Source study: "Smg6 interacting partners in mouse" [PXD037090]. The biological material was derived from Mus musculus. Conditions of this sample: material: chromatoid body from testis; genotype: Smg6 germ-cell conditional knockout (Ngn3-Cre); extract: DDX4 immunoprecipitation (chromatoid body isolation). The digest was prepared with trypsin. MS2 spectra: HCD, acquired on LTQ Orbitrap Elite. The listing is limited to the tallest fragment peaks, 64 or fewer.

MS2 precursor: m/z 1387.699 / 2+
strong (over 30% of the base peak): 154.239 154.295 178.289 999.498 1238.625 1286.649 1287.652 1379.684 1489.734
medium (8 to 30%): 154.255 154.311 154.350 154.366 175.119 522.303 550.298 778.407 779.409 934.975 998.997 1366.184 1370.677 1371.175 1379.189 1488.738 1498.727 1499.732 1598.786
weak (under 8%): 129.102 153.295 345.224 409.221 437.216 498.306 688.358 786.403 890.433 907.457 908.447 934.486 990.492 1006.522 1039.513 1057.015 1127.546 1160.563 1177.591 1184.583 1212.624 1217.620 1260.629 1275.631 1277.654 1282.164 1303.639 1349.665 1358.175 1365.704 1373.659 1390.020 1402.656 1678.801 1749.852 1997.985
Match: GLEHLLDENRVPDLTQMYQLFSR
Confidence in the match: probable
Formula: C122H192N34O38S | Calculated mass: 2773.3857 Da | Share of listed intensity explained: 30% | Protein: Cullin-4A (Cul4a, Q3TCH7) | Position in protein: 306-328 | Protein's organism: Mus musculus | Precursor neutral mass: 2773.383 Da | Order taken from the database: G1-H4, L6-D7, N9-R10, P12-D13, L14-Q19, F21-S22
Peak annotations:
- 175.119: y1
- 409.221: y3
- 437.216: b4
- 522.303: y4
- 550.298: b5
- 778.407: b7
- 907.457: b8
- 934.486: y15(2+)
- 990.492: y16-NH3(2+)
- 998.997: y16(2+)
- 1160.563: b10-NH3
- 1177.591: b10
- 1286.649: y10
- 1287.652: y10 iso1
- 1379.189: precursor-NH3(2+)
- 1488.738: b13
- 1489.734: b13 iso1
- 1498.727: y12